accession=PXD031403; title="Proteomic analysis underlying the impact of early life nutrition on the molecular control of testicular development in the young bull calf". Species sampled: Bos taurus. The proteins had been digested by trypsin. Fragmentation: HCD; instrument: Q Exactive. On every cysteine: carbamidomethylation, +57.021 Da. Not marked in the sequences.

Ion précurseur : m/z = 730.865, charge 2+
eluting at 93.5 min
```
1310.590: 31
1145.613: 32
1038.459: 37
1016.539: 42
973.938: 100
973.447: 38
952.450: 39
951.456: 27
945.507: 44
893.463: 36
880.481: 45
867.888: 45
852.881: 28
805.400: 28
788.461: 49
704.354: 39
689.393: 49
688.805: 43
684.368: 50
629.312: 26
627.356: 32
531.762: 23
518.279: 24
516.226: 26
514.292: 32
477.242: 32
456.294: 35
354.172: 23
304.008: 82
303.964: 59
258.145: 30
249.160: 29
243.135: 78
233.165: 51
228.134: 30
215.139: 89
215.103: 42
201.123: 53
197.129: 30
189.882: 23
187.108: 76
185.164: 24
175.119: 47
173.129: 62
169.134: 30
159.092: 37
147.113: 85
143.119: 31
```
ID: DVTEAIQWIEEK - 0.99
Mods: none; Molecular formula: C65H101N15O23; Matched intensity: 23%; Observed mass: 1459.715 Da; Residues whose order the peaks leave open: D1-V2, T3-E4, I9-E11
Fragment annotation:
```
1310.590: 31 (?)
1145.613: 32 (?)
1038.459: 37 (?)
1016.539: 42 (y8)
973.938: 100 (?)
973.447: 38 (?)
952.450: 39 (?)
951.456: 27 (?)
945.507: 44 (y7)
893.463: 36 (?)
880.481: 45 (?)
867.888: 45 (?)
852.881: 28 (?)
805.400: 28 (?)
788.461: 49 (?)
704.354: 39 (y5)
689.393: 49 (?)
688.805: 43 (?)
684.368: 50 (?)
629.312: 26 (b6)
627.356: 32 (?)
531.762: 23 (?)
518.279: 24 (y4)
516.226: 26 (b5)
514.292: 32 (?)
477.242: 32 (?)
456.294: 35 (?)
354.172: 23 (?)
304.008: 82 (?)
303.964: 59 (?)
258.145: 30 (y2-H2O)
249.160: 29 (?)
243.135: 78 (?)
233.165: 51 (?)
228.134: 30 (?)
215.139: 89 (?)
215.103: 42 (b2)
201.123: 53 (?)
197.129: 30 (?)
189.882: 23 (?)
187.108: 76 (a2)
185.164: 24 (?)
175.119: 47 (?)
173.129: 62 (?)
169.134: 30 (?)
159.092: 37 (immonium W)
147.113: 85 (y1)
143.119: 31 (?)
```